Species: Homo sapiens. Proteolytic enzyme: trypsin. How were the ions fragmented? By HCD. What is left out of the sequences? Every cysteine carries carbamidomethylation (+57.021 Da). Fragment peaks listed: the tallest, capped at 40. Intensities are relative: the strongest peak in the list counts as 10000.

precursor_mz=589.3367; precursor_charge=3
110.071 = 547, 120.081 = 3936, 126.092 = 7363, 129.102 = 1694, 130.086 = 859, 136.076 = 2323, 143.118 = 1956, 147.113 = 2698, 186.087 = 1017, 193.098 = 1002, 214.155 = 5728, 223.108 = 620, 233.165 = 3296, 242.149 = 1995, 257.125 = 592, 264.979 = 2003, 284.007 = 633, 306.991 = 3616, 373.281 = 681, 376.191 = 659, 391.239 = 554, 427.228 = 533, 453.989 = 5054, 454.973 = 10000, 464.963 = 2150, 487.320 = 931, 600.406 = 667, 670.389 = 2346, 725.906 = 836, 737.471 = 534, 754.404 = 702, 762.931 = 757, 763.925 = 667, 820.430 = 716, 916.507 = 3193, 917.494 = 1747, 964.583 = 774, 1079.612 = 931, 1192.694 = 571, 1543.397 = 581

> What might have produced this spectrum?
[+42.0106]-KAGQFLDNLHINLLK
Posterior probability: 95%

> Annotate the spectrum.
110.071 → immonium H
120.081 → immonium F
129.102 → y1-H2O
130.086 → y1-NH3
143.118 → a1
147.113 → y1
214.155 → a2
242.149 → b2
257.125 → AGQ internal
373.281 → y3
427.228 → b4
487.320 → y4
600.406 → y5
670.389 → y11(2+)
725.906 → y12-NH3(2+)
737.471 → y6
754.404 → y13-NH3(2+)
762.931 → y13(2+)
964.583 → y8
1079.612 → y9
1192.694 → y10

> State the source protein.
UDP-glucose:glycoprotein glucosyltransferase 2 (UGGT2, Q9NYU1), residues 93 to 107.